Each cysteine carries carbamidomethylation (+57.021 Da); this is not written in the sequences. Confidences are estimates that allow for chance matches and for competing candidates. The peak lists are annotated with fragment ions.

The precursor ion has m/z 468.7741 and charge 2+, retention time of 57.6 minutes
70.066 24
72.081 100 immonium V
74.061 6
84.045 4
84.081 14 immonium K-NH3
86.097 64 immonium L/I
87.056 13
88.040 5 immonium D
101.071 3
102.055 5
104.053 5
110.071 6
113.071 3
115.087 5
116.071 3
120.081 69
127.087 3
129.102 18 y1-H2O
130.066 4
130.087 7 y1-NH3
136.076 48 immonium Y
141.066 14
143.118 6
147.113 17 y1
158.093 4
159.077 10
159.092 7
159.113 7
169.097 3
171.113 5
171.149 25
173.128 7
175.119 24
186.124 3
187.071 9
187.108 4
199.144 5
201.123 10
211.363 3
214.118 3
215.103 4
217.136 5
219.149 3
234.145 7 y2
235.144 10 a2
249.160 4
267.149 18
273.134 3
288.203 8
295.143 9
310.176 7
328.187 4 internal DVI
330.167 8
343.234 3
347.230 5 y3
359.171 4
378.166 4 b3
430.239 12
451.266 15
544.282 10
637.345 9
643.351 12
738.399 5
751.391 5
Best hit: VYDVILSK - 0.45 / VYDVLISK - 0.45
Mass alone cannot separate the I and L versions.
Observed mass: 935.534 Da

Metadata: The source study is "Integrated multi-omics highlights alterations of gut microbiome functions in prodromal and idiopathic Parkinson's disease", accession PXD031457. Sample conditions: organism: human gut metagenome; material: feces. Digestion was done with trypsin. The experiment used Q Exactive HF as its mass spectrometer.